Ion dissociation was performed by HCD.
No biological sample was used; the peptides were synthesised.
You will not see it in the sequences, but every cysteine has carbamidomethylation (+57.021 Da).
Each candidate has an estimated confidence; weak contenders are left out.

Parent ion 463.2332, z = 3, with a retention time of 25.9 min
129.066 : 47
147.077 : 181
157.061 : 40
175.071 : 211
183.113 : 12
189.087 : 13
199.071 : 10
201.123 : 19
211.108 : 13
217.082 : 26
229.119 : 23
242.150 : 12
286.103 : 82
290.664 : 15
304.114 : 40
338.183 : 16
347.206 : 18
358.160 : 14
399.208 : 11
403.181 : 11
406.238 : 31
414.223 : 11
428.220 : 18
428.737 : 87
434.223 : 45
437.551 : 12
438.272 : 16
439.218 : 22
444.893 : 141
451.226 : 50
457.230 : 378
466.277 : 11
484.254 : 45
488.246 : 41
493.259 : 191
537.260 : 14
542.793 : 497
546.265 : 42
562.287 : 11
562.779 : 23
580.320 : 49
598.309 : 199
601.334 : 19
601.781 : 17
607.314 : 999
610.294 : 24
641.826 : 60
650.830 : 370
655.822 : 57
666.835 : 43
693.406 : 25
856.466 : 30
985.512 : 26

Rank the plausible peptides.
- SSEVEYINKYR: 0.99

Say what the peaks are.
147.077 (a2+), 157.061 (b2-H2O+), 175.071 (b2+), 189.087 (internal-SE-CO), 199.071 (internal-SE-H2O), 201.123 (internal-EV-CO), 211.108 (internal-EV-H2O), 217.082 (internal-SE), 229.119 (internal-EV), 286.103 (b3-H2O+), 290.664 (y4++), 304.114 (b3+), 338.183 (y2+), 347.206 (y5++), 358.160 (internal-EVE), 403.181 (b4+), 428.737 (y6++), 434.223 (y10+++), 457.230 (precursor-H2O+++), 466.277 (y3+), 484.254 (y7-H2O++), 493.259 (y7++), 542.793 (y8++), 580.320 (y4+), 598.309 (y9-H2O++), 607.314 (y9++), 641.826 (y10-H2O++), 650.830 (y10++), 693.406 (y5+), 856.466 (y6+), 985.512 (y7+)